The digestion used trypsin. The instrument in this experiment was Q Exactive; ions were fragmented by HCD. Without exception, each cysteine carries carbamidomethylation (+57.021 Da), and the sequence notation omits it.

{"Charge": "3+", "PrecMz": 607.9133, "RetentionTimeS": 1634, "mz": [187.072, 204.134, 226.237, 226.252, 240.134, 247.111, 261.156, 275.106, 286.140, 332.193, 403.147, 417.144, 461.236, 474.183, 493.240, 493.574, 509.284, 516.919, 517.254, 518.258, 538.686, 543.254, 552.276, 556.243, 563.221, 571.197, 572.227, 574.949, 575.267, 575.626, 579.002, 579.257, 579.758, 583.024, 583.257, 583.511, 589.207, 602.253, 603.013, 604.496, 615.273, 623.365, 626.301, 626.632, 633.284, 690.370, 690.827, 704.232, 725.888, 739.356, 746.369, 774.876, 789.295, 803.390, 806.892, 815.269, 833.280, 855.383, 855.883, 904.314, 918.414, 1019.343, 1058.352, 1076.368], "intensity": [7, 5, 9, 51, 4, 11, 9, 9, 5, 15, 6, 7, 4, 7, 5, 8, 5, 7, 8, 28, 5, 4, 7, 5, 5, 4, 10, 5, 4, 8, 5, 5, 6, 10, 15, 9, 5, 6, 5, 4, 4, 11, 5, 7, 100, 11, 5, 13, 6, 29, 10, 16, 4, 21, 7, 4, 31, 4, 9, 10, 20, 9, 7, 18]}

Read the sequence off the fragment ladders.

Precursor m/z 607.9133, charge 3+, neutral mass 1820.718 Da.

y series (read from the C-terminus; start 19.018, water plus a proton):
y2 204.134: +185.116 = a gap that could be G + K
y3 261.156: +57.022 = G
y4 332.193: +71.037 = A
y5 461.236: +129.043 = E
y6 518.258: +57.022 = G
y7 633.284: +115.026 = D
y8 746.369: +113.085 = L/I
y9 803.390: +57.021 = G
y10 918.414: +115.024 = D
Going from the last y ion to the whole peptide (MH+): 903.31 = an unread stretch

b ladder from the N-terminus, baseline proton = 1.007:
b ion 474.183: +473.176 = an unread stretch
b ion 589.207: +115.024 = D
b ion 704.232: +115.025 = D
b ion 833.280: +129.048 = E
b ion 904.314: +71.034 = A
b ion 1019.343: +115.029 = D
b ion 1076.368: +57.025 = G

Sequence with mass gaps: (473.176 Da)DDEADGLDGEAG(185.116 Da). L = Leu or Ile.

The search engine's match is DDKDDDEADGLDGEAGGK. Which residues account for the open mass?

473.176: DDKD, 473.176 by calculation
185.116: GK, 185.116 by calculation
The whole peptide comes to 1820.718 Da, against 1820.718 measured.

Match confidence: 99%
Ion assignments:
187.072  internal-AD
204.134  y2+
261.156  y3+
286.140  internal-DGL
332.193  y4+
417.144  b7++
461.236  y5+
474.183  b4+
518.258  y6+
538.686  b10++
571.197  b5-H2O+
589.207  b5+
615.273  y7-H2O+
633.284  y7+
704.232  b6+
746.369  y8+
803.390  y9+
815.269  b7-H2O+
833.280  b7+
904.314  b8+
918.414  y10+
1019.343  b9+
1058.352  b10-H2O+
1076.368  b10+